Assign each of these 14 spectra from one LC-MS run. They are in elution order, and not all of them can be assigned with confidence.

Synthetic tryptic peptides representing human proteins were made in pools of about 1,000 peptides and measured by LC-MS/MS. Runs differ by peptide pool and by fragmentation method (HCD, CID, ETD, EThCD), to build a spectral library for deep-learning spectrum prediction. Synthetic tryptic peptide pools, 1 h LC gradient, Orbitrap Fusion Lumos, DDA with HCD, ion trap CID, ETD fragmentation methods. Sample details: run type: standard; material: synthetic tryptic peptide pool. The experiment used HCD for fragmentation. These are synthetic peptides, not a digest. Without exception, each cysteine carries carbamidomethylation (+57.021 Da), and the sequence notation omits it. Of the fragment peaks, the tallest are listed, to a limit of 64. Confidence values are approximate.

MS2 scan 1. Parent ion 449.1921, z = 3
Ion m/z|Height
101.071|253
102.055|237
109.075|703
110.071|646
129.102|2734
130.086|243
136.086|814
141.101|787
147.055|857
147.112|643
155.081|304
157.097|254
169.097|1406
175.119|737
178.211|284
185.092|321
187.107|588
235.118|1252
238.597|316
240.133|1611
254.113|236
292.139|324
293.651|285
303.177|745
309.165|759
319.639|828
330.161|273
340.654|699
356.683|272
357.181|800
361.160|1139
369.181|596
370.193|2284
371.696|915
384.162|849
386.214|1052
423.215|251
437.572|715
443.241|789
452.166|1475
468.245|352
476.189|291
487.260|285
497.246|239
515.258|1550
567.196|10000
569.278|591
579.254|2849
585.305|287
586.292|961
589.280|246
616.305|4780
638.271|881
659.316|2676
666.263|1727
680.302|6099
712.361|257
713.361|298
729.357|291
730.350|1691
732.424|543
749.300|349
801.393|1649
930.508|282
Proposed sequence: [Delta:H(2)C(2)]-HAGCDVTEM[Oxidation]QR
Estimated confidence: 70%
Not ruled out: none found
Precursor neutral mass: 1344.554 Da
Assigned peaks:
101.071  Q immonium
102.055  E immonium
110.071  H immonium
136.086  a1
175.119  y1
235.118  b2
292.139  b3
303.177  y2
330.161  internal-VTE
340.654  y5++
384.162  b7++
386.214  y3-CH4SO
452.166  b4
515.258  y4-CH4SO
567.196  b5
579.254  y4
616.305  y5-CH4SO
638.271  a6
666.263  b6
680.302  y5
749.300  b7-H2O

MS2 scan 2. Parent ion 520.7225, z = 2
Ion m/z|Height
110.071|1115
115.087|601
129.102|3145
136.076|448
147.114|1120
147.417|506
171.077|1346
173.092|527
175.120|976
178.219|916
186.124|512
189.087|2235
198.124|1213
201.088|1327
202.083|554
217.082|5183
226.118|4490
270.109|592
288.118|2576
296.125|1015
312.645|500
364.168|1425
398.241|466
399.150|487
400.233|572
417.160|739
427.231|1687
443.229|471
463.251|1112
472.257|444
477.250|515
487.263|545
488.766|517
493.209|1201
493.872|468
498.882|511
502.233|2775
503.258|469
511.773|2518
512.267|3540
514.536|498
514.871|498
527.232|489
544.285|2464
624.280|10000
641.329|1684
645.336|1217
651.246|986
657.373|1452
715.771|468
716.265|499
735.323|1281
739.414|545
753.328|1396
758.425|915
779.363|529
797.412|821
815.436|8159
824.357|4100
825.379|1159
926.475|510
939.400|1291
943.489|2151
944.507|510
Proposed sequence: TDAEPYGCK
Estimated confidence: 99%
Not ruled out: none found
Chemical formula: C43H65N11O17S
Intensity explained: 39%
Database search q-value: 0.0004
Precursor neutral mass: 1039.430 Da
Assigned peaks:
129.102  y1-H2O
136.076  Y immonium
147.114  y1
189.087  a2
217.082  b2
270.109  b3-H2O
288.118  b3
312.645  y5++
364.168  y3
399.150  b4-H2O
417.160  b4
527.232  y4
624.280  y5
735.323  y6-H2O
753.328  y6
824.357  y7
939.400  y8

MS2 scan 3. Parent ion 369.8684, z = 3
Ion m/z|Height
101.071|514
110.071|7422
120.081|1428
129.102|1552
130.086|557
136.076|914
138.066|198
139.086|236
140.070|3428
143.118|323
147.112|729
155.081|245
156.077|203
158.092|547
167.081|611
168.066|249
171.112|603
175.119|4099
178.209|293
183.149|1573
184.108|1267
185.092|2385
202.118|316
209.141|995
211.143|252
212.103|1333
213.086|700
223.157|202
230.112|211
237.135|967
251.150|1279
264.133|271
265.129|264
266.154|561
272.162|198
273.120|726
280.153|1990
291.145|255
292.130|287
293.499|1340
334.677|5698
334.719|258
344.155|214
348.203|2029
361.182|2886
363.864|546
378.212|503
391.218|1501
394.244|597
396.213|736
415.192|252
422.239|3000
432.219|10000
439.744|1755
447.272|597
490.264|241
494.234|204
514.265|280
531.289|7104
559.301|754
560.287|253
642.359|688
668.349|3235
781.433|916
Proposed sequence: QTPLHVAADR
Estimated confidence: 99%
Not ruled out: none found
Chemical formula: C47H78N16O15
Intensity explained: 78%
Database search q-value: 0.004
Precursor neutral mass: 1106.583 Da
Assigned peaks:
101.071  a1
110.071  H immonium
143.118  internal-VA-CO
158.092  y1-NH3
171.112  internal-VA
175.119  y1
183.149  internal-PL-CO
202.118  a2
209.141  internal-HV-CO
211.143  internal-PL
212.103  b2-H2O
213.086  b2-NH3
223.157  internal-LH-CO
230.112  b2
237.135  internal-HV
251.150  internal-LH
273.120  y2-NH3
280.153  b5-H2O++
293.499  y8+++
334.677  y6++
344.155  y3-NH3
348.203  internal-PLH
361.182  y3
363.864  p-H2O+++
391.218  y7++
415.192  y4-NH3
422.239  b4-H2O
432.219  y4
439.744  y8++
447.272  internal-PLHV
490.264  y9++
514.265  y5-NH3
531.289  y5
559.301  b5-H2O
560.287  b5-NH3
668.349  y6
781.433  y7

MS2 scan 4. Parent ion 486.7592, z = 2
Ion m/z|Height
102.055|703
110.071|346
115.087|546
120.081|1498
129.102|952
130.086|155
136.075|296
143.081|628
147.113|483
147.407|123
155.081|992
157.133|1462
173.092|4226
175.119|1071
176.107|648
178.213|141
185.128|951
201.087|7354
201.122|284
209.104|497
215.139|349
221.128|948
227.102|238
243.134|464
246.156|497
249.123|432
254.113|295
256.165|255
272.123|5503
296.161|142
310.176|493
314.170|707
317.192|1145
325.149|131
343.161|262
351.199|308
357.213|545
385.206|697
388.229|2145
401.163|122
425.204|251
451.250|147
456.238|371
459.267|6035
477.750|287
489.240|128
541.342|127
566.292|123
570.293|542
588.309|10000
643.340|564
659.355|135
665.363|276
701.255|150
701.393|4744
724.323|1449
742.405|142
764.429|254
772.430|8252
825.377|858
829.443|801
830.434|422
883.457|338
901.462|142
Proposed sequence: AEALEAAAAR
Estimated confidence: 99%
Not ruled out: none found
Chemical formula: C40H69N13O15
Intensity explained: 80%
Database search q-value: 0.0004
Precursor neutral mass: 971.504 Da
Assigned peaks:
102.055  E immonium
115.087  internal-AA-CO
143.081  internal-AA
157.133  internal-AL-CO
173.092  a2
175.119  y1
185.128  internal-AL
201.087  b2
215.139  internal-LE-CO
243.134  internal-LE
246.156  y2
254.113  b3-H2O
272.123  b3
296.161  internal-EAL-H2O
314.170  internal-EAL
317.192  y3
343.161  internal-EAAA
351.199  y7++
357.213  a4
385.206  b4
388.229  y4
459.267  y5
477.750  p-H2O++
570.293  y6-H2O
588.309  y6
701.393  y7
772.430  y8
883.457  y9-H2O

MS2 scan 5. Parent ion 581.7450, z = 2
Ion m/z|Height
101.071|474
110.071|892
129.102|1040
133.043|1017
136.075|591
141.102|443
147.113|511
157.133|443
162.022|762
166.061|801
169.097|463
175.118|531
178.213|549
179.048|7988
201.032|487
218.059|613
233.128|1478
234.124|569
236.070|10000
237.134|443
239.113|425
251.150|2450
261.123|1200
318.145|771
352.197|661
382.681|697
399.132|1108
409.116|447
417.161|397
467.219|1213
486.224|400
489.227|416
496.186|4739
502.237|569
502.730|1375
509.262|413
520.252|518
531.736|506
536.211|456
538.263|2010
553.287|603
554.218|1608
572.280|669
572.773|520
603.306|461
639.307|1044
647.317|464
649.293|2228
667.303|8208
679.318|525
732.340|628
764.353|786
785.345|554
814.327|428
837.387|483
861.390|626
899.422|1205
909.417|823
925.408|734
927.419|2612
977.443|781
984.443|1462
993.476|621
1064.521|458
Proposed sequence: IHTDAEPYGC
Estimated confidence: 99%
Not ruled out: none found
Chemical formula: C49H71N13O18S
Intensity explained: 72%
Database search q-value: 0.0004
Precursor neutral mass: 1161.475 Da
Assigned peaks:
110.071  H immonium
133.043  C(cam) immonium
136.075  Y immonium
179.048  y1
218.059  y2-H2O
233.128  internal-PY-CO
236.070  y2
239.113  internal-HT
251.150  b2
261.123  internal-PY
318.145  internal-PYG
352.197  b3
382.681  b7++
399.132  y3
417.161  internal-TDAE
467.219  b4
496.186  y4
520.252  b5-H2O
538.263  b5
639.307  a6
649.293  b6-H2O
667.303  b6
764.353  b7
899.422  a8
909.417  b8-H2O
927.419  b8
984.443  b9

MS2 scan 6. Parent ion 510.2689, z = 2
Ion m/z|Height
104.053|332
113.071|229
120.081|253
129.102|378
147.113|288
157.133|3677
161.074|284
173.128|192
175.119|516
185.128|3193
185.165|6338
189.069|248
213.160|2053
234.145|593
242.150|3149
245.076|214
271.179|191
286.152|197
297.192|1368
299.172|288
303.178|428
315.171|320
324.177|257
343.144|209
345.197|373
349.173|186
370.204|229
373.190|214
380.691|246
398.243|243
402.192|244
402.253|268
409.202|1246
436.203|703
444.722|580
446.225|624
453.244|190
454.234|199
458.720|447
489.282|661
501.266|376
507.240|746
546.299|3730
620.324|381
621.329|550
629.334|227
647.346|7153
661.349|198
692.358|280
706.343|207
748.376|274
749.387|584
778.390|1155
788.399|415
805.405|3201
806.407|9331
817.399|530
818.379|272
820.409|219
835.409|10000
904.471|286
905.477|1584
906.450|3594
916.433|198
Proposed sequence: LAGMTGSVQR
Estimated confidence: 99%
Not ruled out: none found
Chemical formula: C41H74N14O14S
Intensity explained: 56%
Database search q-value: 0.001
Precursor neutral mass: 1018.523 Da
Assigned peaks:
104.053  M immonium
157.133  a2
161.074  internal-GM-CO
175.119  y1
185.128  b2
189.069  internal-GM
242.150  b3
286.152  y2-NH3
303.178  y2
315.171  y6-H2O++
324.177  y6++
345.197  a4
373.190  b4
380.691  y7-H2O++
409.202  y8-H2O++
444.722  y9-H2O++
489.282  y4
501.266  p-H2O++
546.299  y5
629.334  y6-H2O
647.346  y6
778.390  y7
817.399  y8-H2O
818.379  y8-NH3
835.409  y8
906.450  y9

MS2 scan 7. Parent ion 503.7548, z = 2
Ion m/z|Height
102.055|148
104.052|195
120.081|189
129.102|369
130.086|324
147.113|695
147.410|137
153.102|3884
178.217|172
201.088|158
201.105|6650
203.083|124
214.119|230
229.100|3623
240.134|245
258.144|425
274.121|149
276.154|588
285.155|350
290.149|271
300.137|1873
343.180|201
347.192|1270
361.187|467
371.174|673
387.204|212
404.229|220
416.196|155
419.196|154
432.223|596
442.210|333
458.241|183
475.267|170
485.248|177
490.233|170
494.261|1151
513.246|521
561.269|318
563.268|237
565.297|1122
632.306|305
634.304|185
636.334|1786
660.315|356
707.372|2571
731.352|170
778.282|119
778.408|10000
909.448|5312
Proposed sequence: PMAAAAFAEK
Estimated confidence: 99%
Not ruled out: none found
Chemical formula: C45H71N11O13S
Intensity explained: 85%
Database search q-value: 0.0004
Precursor neutral mass: 1005.495 Da
Assigned peaks:
102.055  E immonium
104.052  M immonium
120.081  F immonium
129.102  y1-H2O
130.086  y1-NH3
147.113  y1
201.088  internal-AE
201.105  a2
203.083  internal-MA
214.119  internal-AAA
229.100  b2
258.144  y2-H2O
274.121  internal-MAA
276.154  y2
285.155  internal-AAAA
290.149  internal-AAF
300.137  b3
343.180  a4
347.192  y3
361.187  internal-AAAF
371.174  b4
419.196  internal-AFAE
442.210  b5
485.248  a6
494.261  y4
513.246  b6
565.297  y5
636.334  y6
660.315  b7
707.372  y7
731.352  b8
778.408  y8
909.448  y9

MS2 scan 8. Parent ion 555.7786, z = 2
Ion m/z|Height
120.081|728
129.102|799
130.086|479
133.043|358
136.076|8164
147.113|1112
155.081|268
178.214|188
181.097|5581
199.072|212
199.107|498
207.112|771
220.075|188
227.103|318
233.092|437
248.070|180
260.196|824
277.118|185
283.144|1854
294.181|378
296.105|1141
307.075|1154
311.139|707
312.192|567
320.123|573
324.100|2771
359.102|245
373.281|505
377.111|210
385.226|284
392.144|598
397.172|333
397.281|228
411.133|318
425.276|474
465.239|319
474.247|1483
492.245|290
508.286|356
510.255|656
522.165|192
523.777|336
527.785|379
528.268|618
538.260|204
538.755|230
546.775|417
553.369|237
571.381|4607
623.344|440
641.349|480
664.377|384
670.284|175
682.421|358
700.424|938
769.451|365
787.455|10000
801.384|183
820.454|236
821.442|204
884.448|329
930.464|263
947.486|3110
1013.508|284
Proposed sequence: YCSEPTLLK
Estimated confidence: 99%
Not ruled out: none found
Chemical formula: C49H79N11O16S
Intensity explained: 77%
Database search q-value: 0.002
Precursor neutral mass: 1109.543 Da
Assigned peaks:
129.102  y1-H2O
130.086  y1-NH3
133.043  C(cam) immonium
136.076  Y immonium
147.113  y1
181.097  internal-PT-H2O
199.107  internal-PT
220.075  internal-CS-CO
227.103  internal-EP
248.070  internal-CS
260.196  y2
294.181  internal-PTL-H2O
296.105  a2
312.192  internal-PTL
324.100  b2
359.102  internal-CSE-H2O
373.281  y3
377.111  internal-CSE
385.226  y7-H2O++
411.133  b3
425.276  internal-PTLL
465.239  y8-H2O++
474.247  y8++
522.165  b4-H2O
546.775  p-H2O++
553.369  y5-H2O
571.381  y5
700.424  y6
769.451  y7-H2O
787.455  y7
930.464  y8-NH3
947.486  y8

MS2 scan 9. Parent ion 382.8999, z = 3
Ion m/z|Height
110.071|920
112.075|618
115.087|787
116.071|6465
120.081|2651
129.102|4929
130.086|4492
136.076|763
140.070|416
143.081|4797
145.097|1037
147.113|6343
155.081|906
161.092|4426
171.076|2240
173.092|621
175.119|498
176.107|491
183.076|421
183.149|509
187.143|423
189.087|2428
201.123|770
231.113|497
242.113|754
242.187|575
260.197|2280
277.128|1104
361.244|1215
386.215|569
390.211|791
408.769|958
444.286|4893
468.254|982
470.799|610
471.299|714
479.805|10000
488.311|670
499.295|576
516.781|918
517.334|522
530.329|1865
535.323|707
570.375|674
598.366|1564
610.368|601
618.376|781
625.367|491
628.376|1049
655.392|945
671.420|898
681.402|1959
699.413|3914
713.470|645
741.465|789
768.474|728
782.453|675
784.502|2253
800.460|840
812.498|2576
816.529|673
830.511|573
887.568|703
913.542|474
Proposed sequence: STAASRLVTLK
Estimated confidence: 99%
Not ruled out: none found
Chemical formula: C49H91N15O16
Intensity explained: 58%
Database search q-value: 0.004
Precursor neutral mass: 1145.678 Da
Assigned peaks:
115.087  internal-AA-CO
129.102  y1-H2O
130.086  y1-NH3
143.081  internal-AA
145.097  internal-TA-CO
147.113  y1
155.081  internal-TA-H2O
161.092  a2
171.076  b2-H2O
173.092  internal-TA
189.087  b2
201.123  internal-VT
242.113  b3-H2O
242.187  y2-H2O
260.197  y2
361.244  y3
386.215  internal-AASR
408.769  y7++
444.286  y8++
470.799  y9-H2O++
471.299  y9-H2O++ 13C
479.805  y9++
530.329  y10++
816.529  y7
887.568  y8

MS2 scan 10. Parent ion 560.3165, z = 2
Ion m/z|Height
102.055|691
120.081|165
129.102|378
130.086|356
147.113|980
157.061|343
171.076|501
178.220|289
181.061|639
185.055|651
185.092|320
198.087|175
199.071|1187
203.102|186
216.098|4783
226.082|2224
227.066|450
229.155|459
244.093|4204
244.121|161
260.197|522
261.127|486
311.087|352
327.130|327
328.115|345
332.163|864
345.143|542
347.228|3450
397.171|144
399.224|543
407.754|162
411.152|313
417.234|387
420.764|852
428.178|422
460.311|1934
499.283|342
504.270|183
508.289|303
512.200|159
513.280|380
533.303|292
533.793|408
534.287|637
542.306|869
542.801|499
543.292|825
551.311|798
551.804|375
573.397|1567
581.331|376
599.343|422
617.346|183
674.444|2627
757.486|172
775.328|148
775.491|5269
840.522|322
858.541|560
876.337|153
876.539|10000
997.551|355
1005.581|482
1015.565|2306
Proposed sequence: NETTTLISLK
Estimated confidence: 99%
Not ruled out: none found
Chemical formula: C48H86N12O18
Intensity explained: 71%
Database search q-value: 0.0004
Precursor neutral mass: 1118.618 Da
Assigned peaks:
102.055  E immonium
129.102  y1-H2O
130.086  y1-NH3
147.113  y1
185.092  internal-TT-H2O
203.102  internal-TT
216.098  a2
226.082  b2-H2O
227.066  b2-NH3
244.093  b2
260.197  y2
327.130  b3-H2O
328.115  b3-NH3
345.143  b3
347.228  y3
417.234  internal-TTTL
428.178  b4-H2O
460.311  y4
551.311  p-H2O++
551.804  p-NH3++
573.397  y5
674.444  y6
757.486  y7-H2O
775.491  y7
876.539  y8
1005.581  y9

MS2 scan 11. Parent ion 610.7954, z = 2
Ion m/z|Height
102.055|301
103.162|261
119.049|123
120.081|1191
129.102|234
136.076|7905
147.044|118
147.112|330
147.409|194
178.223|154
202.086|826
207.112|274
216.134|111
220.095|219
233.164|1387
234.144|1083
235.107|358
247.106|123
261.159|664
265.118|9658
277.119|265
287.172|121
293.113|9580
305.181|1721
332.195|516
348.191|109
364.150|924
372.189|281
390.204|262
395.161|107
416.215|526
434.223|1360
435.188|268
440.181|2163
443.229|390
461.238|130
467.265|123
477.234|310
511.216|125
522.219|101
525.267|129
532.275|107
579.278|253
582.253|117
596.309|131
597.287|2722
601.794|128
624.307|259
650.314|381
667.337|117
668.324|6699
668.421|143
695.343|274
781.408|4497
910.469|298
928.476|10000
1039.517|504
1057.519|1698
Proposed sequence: YEFLAYEASK
Estimated confidence: 99%
Not ruled out: none found
Chemical formula: C58H81N11O18
Intensity explained: 95%
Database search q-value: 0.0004
Precursor neutral mass: 1219.576 Da
Assigned peaks:
102.055  E immonium
120.081  F immonium
129.102  y1-H2O
136.076  Y immonium
147.112  y1
207.112  internal-AY-CO
216.134  y2-H2O
233.164  internal-FL-CO
234.144  y2
235.107  internal-AY
261.159  internal-FL
265.118  a2
277.119  internal-EF
287.172  y3-H2O
293.113  b2
305.181  y3
332.195  internal-FLA
348.191  internal-LAY
364.150  internal-AYE
372.189  internal-EFL-H2O
390.204  internal-EFL
416.215  y4-H2O
434.223  y4
435.188  internal-AYEA
440.181  b3
461.238  internal-EFLA
477.234  internal-LAYE
579.278  y5-H2O
596.309  a5
597.287  y5
601.794  p-H2O++
624.307  b5
650.314  y6-H2O
668.324  y6
781.408  y7
910.469  y8-H2O
928.476  y8
1039.517  y9-H2O
1057.519  y9

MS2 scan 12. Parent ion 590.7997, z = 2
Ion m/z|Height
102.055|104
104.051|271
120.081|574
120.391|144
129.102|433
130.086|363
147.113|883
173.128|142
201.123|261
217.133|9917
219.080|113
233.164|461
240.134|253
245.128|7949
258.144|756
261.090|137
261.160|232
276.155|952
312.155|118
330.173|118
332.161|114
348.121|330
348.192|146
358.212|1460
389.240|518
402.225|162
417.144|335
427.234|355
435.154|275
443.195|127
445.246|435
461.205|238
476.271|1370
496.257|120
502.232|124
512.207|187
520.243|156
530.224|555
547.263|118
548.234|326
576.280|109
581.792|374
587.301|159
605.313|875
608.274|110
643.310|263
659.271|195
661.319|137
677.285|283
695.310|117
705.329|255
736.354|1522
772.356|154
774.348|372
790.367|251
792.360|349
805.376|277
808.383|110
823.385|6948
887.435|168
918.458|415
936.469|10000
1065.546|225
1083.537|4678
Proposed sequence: PFLSMESIEK
Estimated confidence: 99%
Not ruled out: none found
Chemical formula: C53H85N11O17S
Intensity explained: 92%
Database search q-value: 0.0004
Precursor neutral mass: 1179.585 Da
Assigned peaks:
102.055  E immonium
104.051  M immonium
120.081  F immonium
129.102  y1-H2O
130.086  y1-NH3
147.113  y1
173.128  internal-LS-CO
201.123  internal-LS
217.133  a2
219.080  internal-SM
233.164  internal-FL-CO
245.128  b2
258.144  y2-H2O
261.090  internal-ME
261.160  internal-FL
276.155  y2
332.161  internal-LSM
348.121  internal-SME
348.192  internal-FLS
358.212  b3
389.240  y3
427.234  b4-H2O
435.154  internal-SMES
445.246  b4
461.205  internal-LSME
476.271  y4
576.280  b5
581.792  p-H2O++
587.301  y5-H2O
605.313  y5
705.329  b6
736.354  y6
774.348  b7-H2O
792.360  b7
805.376  y7-H2O
823.385  y7
887.435  b8-H2O
918.458  y8-H2O
936.469  y8
1083.537  y9

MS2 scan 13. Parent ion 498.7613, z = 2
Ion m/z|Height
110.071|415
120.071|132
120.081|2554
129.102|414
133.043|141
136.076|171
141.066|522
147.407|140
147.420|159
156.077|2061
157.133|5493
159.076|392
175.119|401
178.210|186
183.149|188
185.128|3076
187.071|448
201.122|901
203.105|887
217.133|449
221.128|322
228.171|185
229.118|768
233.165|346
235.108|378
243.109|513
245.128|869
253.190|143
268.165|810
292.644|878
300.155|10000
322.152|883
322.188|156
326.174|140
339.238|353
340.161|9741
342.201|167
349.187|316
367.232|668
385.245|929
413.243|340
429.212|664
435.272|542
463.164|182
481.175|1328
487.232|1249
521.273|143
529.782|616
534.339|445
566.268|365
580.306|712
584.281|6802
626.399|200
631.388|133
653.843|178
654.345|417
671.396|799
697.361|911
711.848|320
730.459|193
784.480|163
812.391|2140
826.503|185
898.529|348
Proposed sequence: ALDLPFPSH
Estimated confidence: 99%
Not ruled out: none found
Chemical formula: C47H69N11O13
Intensity explained: 78%
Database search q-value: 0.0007
Precursor neutral mass: 995.508 Da
Assigned peaks:
110.071  H immonium
120.081  F immonium
156.077  y1
157.133  a2
185.128  b2
201.122  internal-LD-CO
217.133  internal-PF-CO
229.118  internal-LD
243.109  y2
245.128  internal-PF
292.644  y5++
300.155  b3
322.152  y3-H2O
326.174  internal-DLP
340.161  y3
342.201  internal-LDL
349.187  y6++
385.245  a4
413.243  b4
429.212  internal-PFPS
487.232  y4
566.268  y5-H2O
584.281  y5
697.361  y6
812.391  y7

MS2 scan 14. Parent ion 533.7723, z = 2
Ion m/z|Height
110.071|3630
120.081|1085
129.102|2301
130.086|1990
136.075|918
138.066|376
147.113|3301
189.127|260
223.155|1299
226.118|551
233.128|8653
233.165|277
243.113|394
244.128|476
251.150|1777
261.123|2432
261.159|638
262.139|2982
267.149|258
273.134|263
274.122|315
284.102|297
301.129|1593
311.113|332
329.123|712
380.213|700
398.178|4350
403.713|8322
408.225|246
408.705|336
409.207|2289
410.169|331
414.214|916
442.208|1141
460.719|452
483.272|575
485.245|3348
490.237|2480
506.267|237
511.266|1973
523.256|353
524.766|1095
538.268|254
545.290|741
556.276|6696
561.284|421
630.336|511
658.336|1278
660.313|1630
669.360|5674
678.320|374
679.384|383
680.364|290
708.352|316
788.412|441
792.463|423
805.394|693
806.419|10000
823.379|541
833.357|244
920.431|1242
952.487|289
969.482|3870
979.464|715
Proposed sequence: PYHIFFDK
Estimated confidence: 99%
Not ruled out: none found
Chemical formula: C54H71N11O12
Intensity explained: 87%
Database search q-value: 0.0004
Precursor neutral mass: 1065.530 Da
Assigned peaks:
110.071  H immonium
120.081  F immonium
129.102  y1-H2O
130.086  y1-NH3
136.075  Y immonium
147.113  y1
223.155  internal-HI-CO
233.128  a2
233.165  internal-IF-CO
243.113  b2-H2O
244.128  y2-H2O
251.150  internal-HI
261.123  b2
261.159  internal-IF
262.139  y2
273.134  internal-YH-CO
301.129  internal-YH
398.178  b3
403.713  y6++
408.225  internal-IFF
409.207  y3
410.169  internal-FFD
414.214  internal-YHI
460.719  b7++
483.272  a4
485.245  y7++
511.266  b4
523.256  internal-IFFD
524.766  p-H2O++
538.268  y4-H2O
545.290  internal-HIFF
556.276  y4
561.284  internal-YHIF
630.336  a5
658.336  b5
669.360  y5
788.412  y6-H2O
806.419  y6
920.431  b7
969.482  y7